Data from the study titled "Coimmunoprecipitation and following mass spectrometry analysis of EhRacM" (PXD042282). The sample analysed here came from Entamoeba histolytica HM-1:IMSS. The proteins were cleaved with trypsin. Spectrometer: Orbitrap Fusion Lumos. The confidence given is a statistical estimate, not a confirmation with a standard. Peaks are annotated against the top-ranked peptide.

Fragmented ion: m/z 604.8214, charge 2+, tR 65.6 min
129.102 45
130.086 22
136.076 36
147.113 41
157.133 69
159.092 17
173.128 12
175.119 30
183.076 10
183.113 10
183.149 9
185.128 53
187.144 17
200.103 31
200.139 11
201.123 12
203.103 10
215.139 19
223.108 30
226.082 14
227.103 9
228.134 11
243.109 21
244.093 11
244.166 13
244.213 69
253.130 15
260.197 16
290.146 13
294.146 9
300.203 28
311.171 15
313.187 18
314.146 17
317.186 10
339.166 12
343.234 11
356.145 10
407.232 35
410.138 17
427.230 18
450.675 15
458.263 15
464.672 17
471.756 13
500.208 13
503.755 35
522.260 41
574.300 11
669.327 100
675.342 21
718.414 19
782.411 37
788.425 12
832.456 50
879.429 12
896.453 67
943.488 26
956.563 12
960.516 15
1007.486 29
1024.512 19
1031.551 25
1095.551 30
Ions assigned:
- y1, 147.11
- y2, 260.20
- y3, 407.23
- y4, 522.26
- y5, 669.33
- y6, 782.41
- y7, 896.45
- y8, 1024.51
- y9, 1095.55
- b2, 185.13
- b3, 313.19
- b4, 427.23
- y1-H2O, 129.10
- y1-NH3, 130.09
- y3-CH4SO, 343.23
- y4-CH4SO, 458.26
- y6-CH4SO, 718.41
- y7-CH4SO, 832.46
- y7-NH3, 879.43
- y8-CH4SO, 960.52
- y8-NH3, 1007.49
- y8-H2O 2+, 503.76
- y9-CH4SO, 1031.55
- a2, 157.13
- int. AQ, 200.10
- int. NI-CO, 200.14
- int. NI, 228.13
- int. QN, 243.11
- int. AQN, 314.15
- int. FDM[+15.9949], 410.14
Proposed sequence: IAQNIFDM[+15.9949]LK
Conf.: 0.99
Chemical formula: C54H89N13O16S
Theoretical neutral mass: 1207.6271 Da
Error: +1.0 ppm
Cleavages seen: 9 of 9
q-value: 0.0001